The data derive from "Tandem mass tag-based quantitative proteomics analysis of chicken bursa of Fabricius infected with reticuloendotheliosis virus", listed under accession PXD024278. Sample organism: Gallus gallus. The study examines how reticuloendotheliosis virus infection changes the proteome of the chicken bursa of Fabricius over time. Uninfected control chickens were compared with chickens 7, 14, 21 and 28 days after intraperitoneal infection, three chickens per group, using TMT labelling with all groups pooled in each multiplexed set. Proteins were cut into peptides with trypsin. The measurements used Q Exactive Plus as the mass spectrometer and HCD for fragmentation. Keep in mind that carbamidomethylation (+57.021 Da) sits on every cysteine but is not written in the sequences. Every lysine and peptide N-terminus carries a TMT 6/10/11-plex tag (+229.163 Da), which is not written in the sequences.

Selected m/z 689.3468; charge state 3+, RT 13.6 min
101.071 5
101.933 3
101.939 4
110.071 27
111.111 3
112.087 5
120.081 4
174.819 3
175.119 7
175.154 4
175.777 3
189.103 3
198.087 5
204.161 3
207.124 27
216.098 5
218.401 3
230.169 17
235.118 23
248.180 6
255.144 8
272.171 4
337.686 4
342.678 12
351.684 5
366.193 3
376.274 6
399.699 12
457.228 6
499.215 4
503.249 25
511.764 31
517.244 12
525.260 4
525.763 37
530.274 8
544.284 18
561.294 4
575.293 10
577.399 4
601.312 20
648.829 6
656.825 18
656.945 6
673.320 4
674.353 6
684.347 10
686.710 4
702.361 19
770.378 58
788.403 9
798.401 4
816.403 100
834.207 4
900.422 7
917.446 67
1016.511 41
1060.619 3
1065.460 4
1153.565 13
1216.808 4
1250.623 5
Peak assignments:
175.12: y1 +R
272.17: y2 +P
544.28: y5 +GSQ
673.32: y6 +E
770.38: y7 +P
917.45: y8 +F
1016.51: y9 +V
1153.57: y10 +H
1250.62: y11 +P
530.27: b4
601.31: b5 +A
702.36: b6 +T
816.40: b7 +N
525.76: b9++ +PH
575.29: b10++ +V
648.83: b11++ +F
255.14: y2-NH3
900.42: y8-NH3
684.35: b6-H2O
798.40: b7-H2O
517.24: b9-NH3++
788.40: a7
198.09: int TN-H2O
207.12: int PH-CO
216.10: int TN
235.12: int PH
499.22: int PEGSQ
101.07: immonium Q
110.07: immonium H
112.09: immonium R-NH3
120.08: immonium F
230.17: intact tag
Rank 1: GEGGATNPHVFPEGSQPR
Confidence: 0.99
Next best: none close
Modified residues: only the fixed ones
Molecular formula: C86[13C]4H137N26[15N]O29
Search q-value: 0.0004
Source protein: ubiquitinyl hydrolase 1 (OTUB1, A0A8V0X5G9)
Organism: Gallus gallus
Observed mass: 2065.019 Da
Order taken from the database: G1-G4, G14-Q16